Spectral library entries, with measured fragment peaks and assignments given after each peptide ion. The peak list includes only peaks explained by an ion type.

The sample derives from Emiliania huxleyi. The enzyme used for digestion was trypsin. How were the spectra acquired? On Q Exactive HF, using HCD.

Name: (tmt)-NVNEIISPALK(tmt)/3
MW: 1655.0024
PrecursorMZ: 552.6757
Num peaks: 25
102.056 52 imm E
141.102 229 internal PA-CO
157.097 117 internal SP-CO
169.097 230 internal PA
173.129 34 internal IS-CO
185.092 121 internal SP
201.124 74 internal IS
230.171 726 whole tag
238.119 31 internal SPA-H2O
256.129 123 internal SPA
316.219 35 a1
329.229 146 y4++
344.213 269 b1
376.276 799 y1
415.287 63 a2
443.282 229 b2
489.360 613 y2
557.325 295 b3
560.397 344 y3
657.450 368 y4
658.373 238 a4
686.368 999 b4
744.482 105 y5
771.458 46 a5
799.452 201 b5
Reliability: 99%

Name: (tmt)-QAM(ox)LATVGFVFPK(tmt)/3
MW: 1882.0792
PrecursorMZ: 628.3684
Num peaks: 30
120.081 870 imm F
155.082 38 internal AT-H2O
173.092 31 internal AT
173.129 75 internal TV-CO
177.102 100 internal GF-CO
183.113 35 internal TV-H2O
201.124 51 internal TV
205.097 48 internal GF
219.149 92 internal FV-CO
230.171 499 whole tag
237.168 238 y2++
247.144 33 internal FV
258.145 44 internal TVG
304.166 42 internal VGF
358.229 82 b1
376.276 654 y1
429.266 196 b2
473.329 999 y2
512.303 101 b3-CH4SO
576.302 360 b3
602.387 36 y3-H2O
620.398 169 y3
625.388 76 b4-CH4SO
689.386 168 b4
696.424 45 b5-CH4SO
760.423 95 b5
843.460 153 b6-H2O
861.470 54 b6
953.562 29 b8-CH4SO
1017.560 89 b8
Reliability: 99%

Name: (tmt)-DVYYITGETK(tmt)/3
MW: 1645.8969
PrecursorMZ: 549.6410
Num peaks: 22
102.055 72 imm E
136.076 582 imm Y
141.066 46 internal TG-H2O
159.077 106 internal TG
187.072 59 internal GE
197.129 29 internal IT-H2O
215.139 54 internal IT
230.170 999 whole tag
345.197 227 b1
376.276 593 y1
416.271 104 a2
444.266 331 b2
477.324 325 y2
579.335 92 a3
588.356 37 y3-H2O
606.367 60 y3
607.329 533 b3
645.373 29 y4-H2O
663.388 132 y4
742.397 76 a4
764.436 41 y5
770.393 187 b4
Reliability: 99%

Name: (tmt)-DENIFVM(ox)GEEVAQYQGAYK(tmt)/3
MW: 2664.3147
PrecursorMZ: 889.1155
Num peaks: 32
120.081 360 imm F
136.076 465 imm Y
159.077 89 internal GE-CO
171.113 61 internal VA
187.072 190 internal GE
200.103 136 internal AQ
201.123 57 internal EV-CO
205.064 224 internal M(ox)G
229.119 67 internal EV
230.170 987 whole tag
241.082 90 internal EE-H2O
259.093 96 internal EE
292.129 112 internal QY
316.114 110 internal GEE
334.107 124 internal M(ox)GE
345.197 111 b1
376.276 999 y1
463.150 119 internal M(ox)GEE
474.239 82 b2
539.339 501 y2
588.283 325 b3
610.376 189 y3
667.398 639 y4
673.372 190 a4
701.367 553 b4
778.429 103 y5-NH3
795.457 90 y5
820.440 61 a5
848.435 421 b5
947.504 369 b6
958.520 101 y6
1094.540 71 b7
Reliability: 99%

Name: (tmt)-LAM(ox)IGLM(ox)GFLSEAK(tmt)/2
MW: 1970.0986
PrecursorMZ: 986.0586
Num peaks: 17
120.081 149 imm F
230.171 999 whole tag
315.260 199 a1
343.255 322 b1
376.276 290 y1
386.297 60 a2
414.292 318 b2
447.313 135 y2
497.329 217 b3-CH4SO
561.327 87 b3
576.355 44 y3
610.413 76 b4-CH4SO
663.386 75 y4
667.435 103 b5-CH4SO
780.520 34 b6-CH4SO
980.562 58 y7
1063.600 47 y8-CH4SO
Reliability: 99%

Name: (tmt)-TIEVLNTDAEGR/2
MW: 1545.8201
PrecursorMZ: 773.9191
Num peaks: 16
102.055 44 imm E
158.093 78 y1-NH3
175.119 128 y1
215.114 42 y2-NH3
230.170 999 whole tag
232.141 217 y2
303.223 104 a1
331.218 298 b1
416.308 34 a2
432.220 175 y4
444.303 52 b2
573.345 188 b3
644.417 38 a4
672.413 103 b4
785.498 42 b5
974.490 39 y9
Reliability: 99%